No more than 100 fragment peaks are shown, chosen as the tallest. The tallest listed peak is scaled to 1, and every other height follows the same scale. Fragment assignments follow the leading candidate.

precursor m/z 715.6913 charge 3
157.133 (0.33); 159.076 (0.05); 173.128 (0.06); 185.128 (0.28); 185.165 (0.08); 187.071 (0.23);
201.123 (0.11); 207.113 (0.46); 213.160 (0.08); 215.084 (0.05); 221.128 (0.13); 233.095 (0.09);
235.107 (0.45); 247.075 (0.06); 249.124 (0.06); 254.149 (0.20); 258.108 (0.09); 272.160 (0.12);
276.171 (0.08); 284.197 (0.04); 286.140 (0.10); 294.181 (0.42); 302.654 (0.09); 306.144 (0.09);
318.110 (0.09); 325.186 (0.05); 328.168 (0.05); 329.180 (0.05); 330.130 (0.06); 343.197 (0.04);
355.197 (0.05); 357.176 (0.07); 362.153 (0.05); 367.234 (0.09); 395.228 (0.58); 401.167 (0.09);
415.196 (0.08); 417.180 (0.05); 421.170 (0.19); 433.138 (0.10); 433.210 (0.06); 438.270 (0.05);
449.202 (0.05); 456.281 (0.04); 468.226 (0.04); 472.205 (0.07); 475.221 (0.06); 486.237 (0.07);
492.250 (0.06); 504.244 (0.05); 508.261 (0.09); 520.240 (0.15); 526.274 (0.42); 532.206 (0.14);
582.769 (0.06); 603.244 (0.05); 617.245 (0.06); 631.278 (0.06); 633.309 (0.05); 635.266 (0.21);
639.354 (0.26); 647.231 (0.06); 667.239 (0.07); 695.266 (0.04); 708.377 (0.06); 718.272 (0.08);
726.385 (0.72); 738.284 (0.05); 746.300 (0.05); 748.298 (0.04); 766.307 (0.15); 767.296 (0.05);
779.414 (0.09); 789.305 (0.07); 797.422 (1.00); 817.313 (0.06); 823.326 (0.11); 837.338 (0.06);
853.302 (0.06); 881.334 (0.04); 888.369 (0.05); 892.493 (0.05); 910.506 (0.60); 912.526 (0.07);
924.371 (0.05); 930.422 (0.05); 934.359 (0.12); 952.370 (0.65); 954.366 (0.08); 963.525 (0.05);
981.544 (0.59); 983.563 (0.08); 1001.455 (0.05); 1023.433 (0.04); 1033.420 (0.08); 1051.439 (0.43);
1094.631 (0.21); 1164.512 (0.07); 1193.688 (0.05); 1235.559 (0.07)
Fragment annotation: 294.181 (y2), 395.228 (y3), 526.274 (y4), 639.354 (y5), 726.385 (y6), 797.422 (y7), 910.506 (y8), 981.544 (y9), 1094.631 (y10), 1193.688 (y11), 235.107 (b2), 306.144 (b3), 421.170 (b4), 520.240 (b5), 635.266 (b6), 766.307 (b7), 823.326 (b8), 952.370 (b9), 1051.439 (b10), 1164.512 (b11), 1235.559 (b12), 276.171 (y2-H2O), 508.261 (y4-H2O), 708.377 (y6-H2O), 779.414 (y7-H2O), 892.493 (y8-H2O), 963.525 (y9-H2O), 748.298 (b7-H2O), 934.359 (b9-H2O), 1033.420 (b10-H2O), 207.113 (a2), 924.371 (a9), 157.133 (internal-LA-CO), 159.076 (internal-AS), 173.128 (internal-SL-CO), 185.128 (internal-LA), 185.165 (internal-VL-CO), 187.071 (internal-AD), 201.123 (internal-SL), 213.160 (internal-VL), 215.084 (internal-MT-H2O), 221.128 (internal-TF-CO), 233.095 (internal-MT), 247.075 (internal-DM), 249.124 (internal-TF), 254.149 (internal-LAS-H2O), 258.108 (internal-AAD), 272.160 (internal-LAS), 284.197 (internal-VLA), 286.140 (internal-ADV), 318.110 (internal-MGE), 330.130 (internal-DVD), 343.197 (internal-ALAS), 357.176 (internal-AADV), 401.167 (internal-ADVD), 417.180 (internal-MGEV), 433.138 (internal-DMGE), 433.210 (internal-SLMT)
Proposed peptide: YAADVDMGEVLALASLMTFK, 99%
PTMs: none | Molecular formula: C96H153N21O30S2 | Share of listed intensity explained: 82% | Bond coverage: 17 of 19 | Protein: Glutamate dehydrogenase (A0A068Y8H1) | Observed mass: 2144.052 Da | Stretches of unproven order: Y1-A2, F19-K20

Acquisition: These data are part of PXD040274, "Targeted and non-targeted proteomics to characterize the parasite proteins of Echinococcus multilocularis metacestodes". Species sampled: Echinococcus multilocularis. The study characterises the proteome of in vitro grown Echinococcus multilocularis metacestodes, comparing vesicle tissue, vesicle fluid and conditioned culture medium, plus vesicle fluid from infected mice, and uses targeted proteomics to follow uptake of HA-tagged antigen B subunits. The sample: material: metacestode vesicle tissue; method: nanoLC C18, Q Exactive, data-dependent label-free. The peptides come from proteins digested with trypsin. Spectra were acquired by HCD fragmentation.